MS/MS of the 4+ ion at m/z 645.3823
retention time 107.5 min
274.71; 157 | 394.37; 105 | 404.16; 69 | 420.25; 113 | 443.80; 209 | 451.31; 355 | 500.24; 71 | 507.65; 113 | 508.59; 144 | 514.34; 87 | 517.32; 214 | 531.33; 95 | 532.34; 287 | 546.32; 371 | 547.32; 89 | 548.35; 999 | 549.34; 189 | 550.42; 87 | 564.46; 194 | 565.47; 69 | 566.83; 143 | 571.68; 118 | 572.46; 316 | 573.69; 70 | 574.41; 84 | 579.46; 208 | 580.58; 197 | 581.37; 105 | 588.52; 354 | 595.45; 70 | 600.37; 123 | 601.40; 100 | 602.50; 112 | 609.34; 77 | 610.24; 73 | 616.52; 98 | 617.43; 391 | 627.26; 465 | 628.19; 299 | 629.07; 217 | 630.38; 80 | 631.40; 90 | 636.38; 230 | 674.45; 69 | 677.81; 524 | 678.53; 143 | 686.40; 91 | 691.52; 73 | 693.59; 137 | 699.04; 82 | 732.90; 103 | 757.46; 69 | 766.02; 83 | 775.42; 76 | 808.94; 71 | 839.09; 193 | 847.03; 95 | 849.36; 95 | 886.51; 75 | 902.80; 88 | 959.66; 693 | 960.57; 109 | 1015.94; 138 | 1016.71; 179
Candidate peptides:
1) (+304.21)-AAQVLVQELEQYQLLPK(+304.21) | 90%
Modifications: a TMTpro tag on the N-terminus and a TMTpro tag on K17; Error: -1.0 ppm; Explained intensity: 32%; Protein: Bromodomain and WD repeat-containing protein 1 (BRWD1, Q9NSI6); Organism: Homo sapiens; Precursor neutral mass: 2577.500 Da; Residues the ladder does not order: A1-V4, L5-V6, Q7-E8, L9-E10, Q11-Y12, Q13-L14
What each peak is:
451.31  y1
548.35  y2
274.71  y2(2+)
847.03  y11(2+)
674.45  b4
886.51  b6
572.46  b8(2+)
693.59  b10(2+)
839.09  b12(2+)
959.66  b14(2+)
1015.94  b15(2+)
531.33  y2-NH3
902.80  y5 or b13(2+)
549.34  y2 isotope

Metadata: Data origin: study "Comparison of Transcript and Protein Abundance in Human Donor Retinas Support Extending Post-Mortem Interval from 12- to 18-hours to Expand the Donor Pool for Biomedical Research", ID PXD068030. Organism(s): Homo sapiens. Protease used: trypsin. Instrument: Orbitrap Eclipse (fragmentation by CID). Low-resolution MS/MS; allow 0.5 m/z on fragment masses.